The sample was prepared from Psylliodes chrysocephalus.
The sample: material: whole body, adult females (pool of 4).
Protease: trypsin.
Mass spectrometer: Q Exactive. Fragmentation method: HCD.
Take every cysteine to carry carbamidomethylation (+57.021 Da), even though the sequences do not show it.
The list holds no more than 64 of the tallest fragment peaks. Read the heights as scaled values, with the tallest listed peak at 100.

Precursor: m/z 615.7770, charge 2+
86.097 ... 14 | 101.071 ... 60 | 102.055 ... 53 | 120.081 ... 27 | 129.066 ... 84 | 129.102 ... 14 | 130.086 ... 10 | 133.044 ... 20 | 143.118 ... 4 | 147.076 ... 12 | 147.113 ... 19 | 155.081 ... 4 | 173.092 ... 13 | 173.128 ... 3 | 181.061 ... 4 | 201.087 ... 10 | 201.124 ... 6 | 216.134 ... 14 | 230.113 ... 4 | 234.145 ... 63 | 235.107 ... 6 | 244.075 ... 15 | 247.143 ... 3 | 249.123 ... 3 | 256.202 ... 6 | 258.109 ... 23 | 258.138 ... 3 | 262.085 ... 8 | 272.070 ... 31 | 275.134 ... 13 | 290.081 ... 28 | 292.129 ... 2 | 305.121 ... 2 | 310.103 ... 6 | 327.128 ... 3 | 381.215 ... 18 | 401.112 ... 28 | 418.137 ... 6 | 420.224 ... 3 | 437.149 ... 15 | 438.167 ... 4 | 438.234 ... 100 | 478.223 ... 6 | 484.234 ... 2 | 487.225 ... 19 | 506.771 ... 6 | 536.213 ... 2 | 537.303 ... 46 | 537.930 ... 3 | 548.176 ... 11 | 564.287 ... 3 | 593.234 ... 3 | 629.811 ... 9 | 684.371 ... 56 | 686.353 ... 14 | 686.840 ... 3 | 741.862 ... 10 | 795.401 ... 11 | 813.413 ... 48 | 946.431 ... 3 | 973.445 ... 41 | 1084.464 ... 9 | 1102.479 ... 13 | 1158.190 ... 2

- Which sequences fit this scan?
  GAECEFVGFSK
Assignment confidence: secure

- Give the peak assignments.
  101.071 a2 | 102.055 imm. E | 120.081 imm. F | 129.066 b2 | 129.102 y1-H2O | 130.086 y1-NH3 | 133.044 imm. C(cam) | 147.113 y1 | 173.092 int AE-CO | 201.087 int AE | 216.134 y2-H2O | 230.113 a3 | 234.145 y2 | 235.107 int FS | 247.143 int FV | 258.109 b3 | 262.085 int EC-CO | 272.070 int EC-H2O | 290.081 int EC | 292.129 int GFS | 381.215 y3 | 418.137 b4 | 420.224 y4-H2O | 437.149 int CEF | 438.234 y4 | 478.223 y8-H2O^2+ | 487.225 y8^2+ | 536.213 int CEFV | 537.303 y5 | 684.371 y6 | 795.401 y7-H2O | 813.413 y7 | 973.445 y8 | 1102.479 y9